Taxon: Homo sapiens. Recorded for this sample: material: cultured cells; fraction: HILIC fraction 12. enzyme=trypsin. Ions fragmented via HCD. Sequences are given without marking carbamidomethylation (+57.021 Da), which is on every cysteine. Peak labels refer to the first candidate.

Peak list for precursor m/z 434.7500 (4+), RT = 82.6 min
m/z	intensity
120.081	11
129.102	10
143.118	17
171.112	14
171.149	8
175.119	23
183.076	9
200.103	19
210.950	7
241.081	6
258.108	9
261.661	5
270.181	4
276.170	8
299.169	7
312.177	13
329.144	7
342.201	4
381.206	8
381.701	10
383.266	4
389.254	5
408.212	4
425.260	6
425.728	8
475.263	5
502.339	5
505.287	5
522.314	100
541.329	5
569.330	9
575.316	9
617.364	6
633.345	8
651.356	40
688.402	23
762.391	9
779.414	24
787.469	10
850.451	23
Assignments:
y1+ +R	175.119
y2+ +H	312.177
y3+ +L	425.260
y4+ +P	522.314
y4++	261.661
y5+ +E	651.356
y6+ +Q	779.414
y7+ +A	850.451
y7++	425.728
y8++ +V	475.263
b2+ +FK	276.170
b3+ +I	389.254
b4+ +L	502.339
b5+ +D	617.364
b6+ +A	688.402
b7+ +V	787.469
y4-NH3+	505.287
y5-H2O+	633.345
y6-NH3+	762.391
y6-H2O++	381.206
y6-NH3++	381.701
internal-AV-CO	143.118
internal-AV	171.112
internal-AQ	200.103
internal-QE	258.108
internal-AVV	270.181
internal-VAQ	299.169
internal-AQE	329.144
internal-ILD	342.201
Imm-F	120.081
Sequence: FKILDAVVAQEPLHR
Estimated probability: 0.99
Modifications: none; Calculated mass: 1734.9781 Da; Share of listed intensity explained: 86%; Bond coverage: 13 of 14; Protein: 116 kDa U5 small nuclear ribonucleoprotein component (EFTUD2, Q15029); Position in protein: 789-803; Observed mass: 1734.971 Da